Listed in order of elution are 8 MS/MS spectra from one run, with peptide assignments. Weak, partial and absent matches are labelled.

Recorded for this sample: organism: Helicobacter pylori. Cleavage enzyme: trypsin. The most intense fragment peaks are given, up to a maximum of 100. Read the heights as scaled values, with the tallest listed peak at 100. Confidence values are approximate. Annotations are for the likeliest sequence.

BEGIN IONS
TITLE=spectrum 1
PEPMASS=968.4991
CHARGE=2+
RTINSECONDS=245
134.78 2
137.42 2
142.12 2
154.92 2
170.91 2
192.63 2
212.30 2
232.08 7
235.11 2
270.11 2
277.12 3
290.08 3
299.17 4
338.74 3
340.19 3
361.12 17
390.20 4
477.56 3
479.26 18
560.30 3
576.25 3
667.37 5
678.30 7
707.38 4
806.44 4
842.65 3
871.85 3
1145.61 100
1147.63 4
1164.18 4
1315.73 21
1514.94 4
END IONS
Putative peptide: no reliable match

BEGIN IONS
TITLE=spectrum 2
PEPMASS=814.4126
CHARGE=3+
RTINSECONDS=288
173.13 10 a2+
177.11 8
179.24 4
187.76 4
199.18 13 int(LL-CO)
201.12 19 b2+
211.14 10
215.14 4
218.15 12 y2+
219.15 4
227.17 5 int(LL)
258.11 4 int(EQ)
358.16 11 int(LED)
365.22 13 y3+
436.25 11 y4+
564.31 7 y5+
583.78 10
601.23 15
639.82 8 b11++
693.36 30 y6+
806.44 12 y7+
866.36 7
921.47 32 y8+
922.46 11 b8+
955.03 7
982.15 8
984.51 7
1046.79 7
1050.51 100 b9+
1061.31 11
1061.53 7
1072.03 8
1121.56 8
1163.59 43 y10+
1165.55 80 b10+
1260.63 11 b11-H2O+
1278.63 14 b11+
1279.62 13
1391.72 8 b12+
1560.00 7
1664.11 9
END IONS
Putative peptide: LSVGIEH(cam)EQDLLEDLEQAFAK - weak; LSVGIEHE(cam)QDLLEDLEQAFAK - very weak; LSVGIE(cam)HEQDLLEDLEQAFAK - very weak

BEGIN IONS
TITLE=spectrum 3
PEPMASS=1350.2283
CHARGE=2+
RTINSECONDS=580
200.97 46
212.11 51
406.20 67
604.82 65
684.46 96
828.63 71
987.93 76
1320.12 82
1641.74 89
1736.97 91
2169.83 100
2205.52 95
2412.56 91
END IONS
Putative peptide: not identified

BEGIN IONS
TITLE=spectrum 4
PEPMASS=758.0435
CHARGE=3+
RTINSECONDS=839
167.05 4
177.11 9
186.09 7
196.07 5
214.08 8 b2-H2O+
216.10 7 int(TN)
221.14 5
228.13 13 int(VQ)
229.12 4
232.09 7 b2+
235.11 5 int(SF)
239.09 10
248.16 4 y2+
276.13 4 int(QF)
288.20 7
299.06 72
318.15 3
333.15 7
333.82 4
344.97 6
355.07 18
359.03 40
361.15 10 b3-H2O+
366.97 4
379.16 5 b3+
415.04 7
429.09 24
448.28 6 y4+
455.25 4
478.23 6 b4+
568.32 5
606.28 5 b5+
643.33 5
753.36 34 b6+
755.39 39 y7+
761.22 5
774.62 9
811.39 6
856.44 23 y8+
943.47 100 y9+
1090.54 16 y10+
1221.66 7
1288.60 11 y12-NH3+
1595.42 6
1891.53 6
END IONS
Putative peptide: (cam)-SSFVQFLTNTFSTGSYSLTK - moderate

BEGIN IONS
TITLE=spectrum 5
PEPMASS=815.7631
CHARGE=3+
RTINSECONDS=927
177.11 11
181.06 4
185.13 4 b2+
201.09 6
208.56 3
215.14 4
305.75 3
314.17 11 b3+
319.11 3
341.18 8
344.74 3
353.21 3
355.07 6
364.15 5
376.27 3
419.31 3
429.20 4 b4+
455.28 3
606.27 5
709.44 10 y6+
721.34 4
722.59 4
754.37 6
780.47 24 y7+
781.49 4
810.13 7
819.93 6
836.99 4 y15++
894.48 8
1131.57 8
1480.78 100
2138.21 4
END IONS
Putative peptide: ALEDNDDPNRIADLIAAALH(cam)LK - very weak

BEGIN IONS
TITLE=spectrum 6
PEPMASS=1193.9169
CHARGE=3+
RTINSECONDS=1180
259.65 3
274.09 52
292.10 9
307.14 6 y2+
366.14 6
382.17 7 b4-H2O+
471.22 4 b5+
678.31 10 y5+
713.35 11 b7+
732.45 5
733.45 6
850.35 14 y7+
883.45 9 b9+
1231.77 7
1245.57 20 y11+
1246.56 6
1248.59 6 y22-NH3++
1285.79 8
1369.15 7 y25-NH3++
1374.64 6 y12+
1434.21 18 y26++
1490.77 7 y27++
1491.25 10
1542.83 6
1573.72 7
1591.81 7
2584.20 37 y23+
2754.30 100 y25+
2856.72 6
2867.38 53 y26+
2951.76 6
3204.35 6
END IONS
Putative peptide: AEAQAEILGLAQQVANNFHSIQ(deam)GPIQGDLEEC(cam)K - very weak; AEAQAEILGLAQQVANN(deam)FHSIQGPIQGDLEEC(cam)K - very weak; AEAQAEILGLAQQVAN(deam)NFHSIQGPIQGDLEEC(cam)K - very weak; AEAQAEILGLAQ(deam)QVANNFHSIQGPIQGDLEEC(cam)K - very weak

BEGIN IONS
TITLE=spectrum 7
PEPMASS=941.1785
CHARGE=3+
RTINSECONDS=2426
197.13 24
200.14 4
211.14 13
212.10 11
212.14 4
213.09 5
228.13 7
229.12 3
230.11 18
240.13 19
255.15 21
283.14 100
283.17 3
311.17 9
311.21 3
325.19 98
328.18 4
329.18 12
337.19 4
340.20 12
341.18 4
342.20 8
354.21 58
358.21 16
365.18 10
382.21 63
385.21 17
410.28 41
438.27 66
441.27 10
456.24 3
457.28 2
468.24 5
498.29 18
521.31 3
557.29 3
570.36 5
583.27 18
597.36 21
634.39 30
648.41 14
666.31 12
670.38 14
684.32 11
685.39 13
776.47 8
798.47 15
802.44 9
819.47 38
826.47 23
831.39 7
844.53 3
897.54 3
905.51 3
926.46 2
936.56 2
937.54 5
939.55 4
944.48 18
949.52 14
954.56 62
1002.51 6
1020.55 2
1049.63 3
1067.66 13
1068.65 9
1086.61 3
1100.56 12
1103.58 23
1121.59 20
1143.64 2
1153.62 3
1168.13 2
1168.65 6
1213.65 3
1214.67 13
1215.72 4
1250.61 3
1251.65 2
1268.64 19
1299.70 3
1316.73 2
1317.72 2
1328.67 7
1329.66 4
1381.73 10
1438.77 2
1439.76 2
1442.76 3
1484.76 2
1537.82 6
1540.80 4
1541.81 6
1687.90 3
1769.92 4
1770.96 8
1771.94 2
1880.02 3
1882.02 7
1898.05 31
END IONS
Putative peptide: unassigned

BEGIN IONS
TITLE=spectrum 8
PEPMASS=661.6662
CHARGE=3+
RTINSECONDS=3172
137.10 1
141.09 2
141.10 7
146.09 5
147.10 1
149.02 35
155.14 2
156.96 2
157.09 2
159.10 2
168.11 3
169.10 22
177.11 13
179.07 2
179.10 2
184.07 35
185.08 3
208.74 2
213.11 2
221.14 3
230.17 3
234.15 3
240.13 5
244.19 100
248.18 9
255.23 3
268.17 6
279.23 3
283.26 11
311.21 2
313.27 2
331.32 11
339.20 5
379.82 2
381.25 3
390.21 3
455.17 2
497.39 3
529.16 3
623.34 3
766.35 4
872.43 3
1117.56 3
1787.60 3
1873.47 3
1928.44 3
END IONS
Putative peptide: no peptide assigned